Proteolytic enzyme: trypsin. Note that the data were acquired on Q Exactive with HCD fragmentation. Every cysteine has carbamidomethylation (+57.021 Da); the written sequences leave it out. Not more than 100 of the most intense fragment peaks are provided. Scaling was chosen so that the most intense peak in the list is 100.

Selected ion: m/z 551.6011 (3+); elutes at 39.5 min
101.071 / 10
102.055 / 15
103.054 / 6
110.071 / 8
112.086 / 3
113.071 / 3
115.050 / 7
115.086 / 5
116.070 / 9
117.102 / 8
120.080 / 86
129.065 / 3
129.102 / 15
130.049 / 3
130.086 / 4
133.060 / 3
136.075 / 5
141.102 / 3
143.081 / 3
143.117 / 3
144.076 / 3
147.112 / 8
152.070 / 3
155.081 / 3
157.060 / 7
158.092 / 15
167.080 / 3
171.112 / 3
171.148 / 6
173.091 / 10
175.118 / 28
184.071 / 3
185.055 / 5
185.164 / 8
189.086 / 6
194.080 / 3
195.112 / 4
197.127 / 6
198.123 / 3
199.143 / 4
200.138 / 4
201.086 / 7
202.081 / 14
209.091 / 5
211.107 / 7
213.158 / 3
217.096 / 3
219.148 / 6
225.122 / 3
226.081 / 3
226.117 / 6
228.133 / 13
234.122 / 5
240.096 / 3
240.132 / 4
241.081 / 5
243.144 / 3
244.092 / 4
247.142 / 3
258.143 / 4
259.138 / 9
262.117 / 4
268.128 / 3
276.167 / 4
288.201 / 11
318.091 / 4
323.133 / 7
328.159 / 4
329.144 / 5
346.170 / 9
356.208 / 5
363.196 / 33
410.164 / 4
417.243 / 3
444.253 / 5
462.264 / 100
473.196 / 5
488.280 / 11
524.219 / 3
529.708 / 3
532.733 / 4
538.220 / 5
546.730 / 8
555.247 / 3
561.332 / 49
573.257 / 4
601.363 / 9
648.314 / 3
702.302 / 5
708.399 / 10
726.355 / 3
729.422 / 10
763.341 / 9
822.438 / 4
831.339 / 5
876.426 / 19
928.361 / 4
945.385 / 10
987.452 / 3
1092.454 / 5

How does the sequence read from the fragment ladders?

Charge 3+ and m/z 551.6011 put the neutral mass of the precursor at 1651.781 Da.

The y ions, taken from the C-terminus, build up from water plus a proton (19.018):
y1 175.118: +156.100 = R
y2 276.167: +101.049 = T
y3 363.196: +87.029 = S
y4 462.264: +99.068 = V
y5 561.332: +99.068 = V
y6 708.399: +147.067 = F
y7 822.438: +114.039 = N
MH+ - last y ion: 830.35 = residues not identified by this step

b ions, from the N-terminus, starting at a proton (1.007):
b2 202.081: +201.074 = a gap consistent with N + S
b(n) 573.257: +371.176 = residues not identified by this step
b(n) 702.302: +129.045 = E
b(n) 831.339: +129.037 = E
b(n) 945.385: +114.046 = N
b(n) 1092.454: +147.069 = F

Result: [201.074][371.176]EENFVVSTR, incomplete where a mass is shown.

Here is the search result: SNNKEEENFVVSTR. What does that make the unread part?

Gap 201.074 -> SN (201.075)
Gap 371.176 -> NKE (371.180)
Total: 1651.780 Da calculated, 1651.781 Da from the precursor.

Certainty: firm, 99%
Assigned peaks: E immonium = 102.055, R-NH3 immonium = 112.086, F immonium = 120.080, y1-NH3 = 158.092, int. VV-CO = 171.148, y1 = 175.118, b2-H2O = 184.071, b2-NH3 = 185.055, int. ST = 189.086, int. VV = 199.143, b2 = 202.081, int. FV-CO = 219.148, int. EN-H2O = 226.081, int. NF-CO = 234.122, int. KE-H2O = 240.132, int. NK = 243.144, int. EN = 244.092, int. FV = 247.142, int. KE = 258.143, y2-NH3 = 259.138, int. NF = 262.117, y2 = 276.167, y3-NH3 = 346.170, y3 = 363.196, y4-H2O = 444.253, y4 = 462.264, b8++ = 473.196, b9-NH3++ = 538.220, b9++ = 546.730, b5-H2O = 555.247, y5 = 561.332, b5 = 573.257, b6 = 702.302, y6 = 708.399, y12++ = 726.355, y7 = 822.438, b7 = 831.339, b8-NH3 = 928.361, b8 = 945.385, b9 = 1092.454